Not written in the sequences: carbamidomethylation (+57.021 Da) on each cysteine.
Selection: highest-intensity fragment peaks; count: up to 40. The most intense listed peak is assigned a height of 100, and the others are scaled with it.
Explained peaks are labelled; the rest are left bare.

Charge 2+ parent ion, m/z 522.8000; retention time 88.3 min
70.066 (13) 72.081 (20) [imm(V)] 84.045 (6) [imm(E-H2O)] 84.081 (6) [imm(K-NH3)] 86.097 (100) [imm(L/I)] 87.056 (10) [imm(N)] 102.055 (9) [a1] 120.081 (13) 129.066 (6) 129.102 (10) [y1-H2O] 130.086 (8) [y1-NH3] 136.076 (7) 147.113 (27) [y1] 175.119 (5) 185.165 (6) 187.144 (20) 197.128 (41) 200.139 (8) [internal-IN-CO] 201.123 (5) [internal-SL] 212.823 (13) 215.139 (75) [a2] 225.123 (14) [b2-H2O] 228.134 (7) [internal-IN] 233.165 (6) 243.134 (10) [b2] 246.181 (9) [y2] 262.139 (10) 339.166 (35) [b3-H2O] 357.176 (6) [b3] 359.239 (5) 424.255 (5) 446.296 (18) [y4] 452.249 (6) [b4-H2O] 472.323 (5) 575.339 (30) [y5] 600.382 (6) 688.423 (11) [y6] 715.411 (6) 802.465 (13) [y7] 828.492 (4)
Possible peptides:
#1 EINLESLVK	99%
Monoisotopic mass: 1043.5863 Da
Precursor mass error: -0.8 ppm
Cleavages seen: 6 of 8
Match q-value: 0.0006
Source protein: NAD-binding Rossmann fold oxidoreductase (CNAG_02117, J9VMJ0)
Taxon: Cryptococcus neoformans
Order not fixed by the main ion series: E1-I2, S6-L7

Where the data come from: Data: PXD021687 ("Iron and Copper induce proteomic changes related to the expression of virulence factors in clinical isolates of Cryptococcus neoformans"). The sample is from Cryptococcus neoformans VNI. Conditions of this sample: strain: clinical isolate 2807 (VNI); material: cytoplasmic protein extract of yeast cells; medium: minimal medium. enzyme=trypsin. The experiment used Q Exactive HF as its mass spectrometer.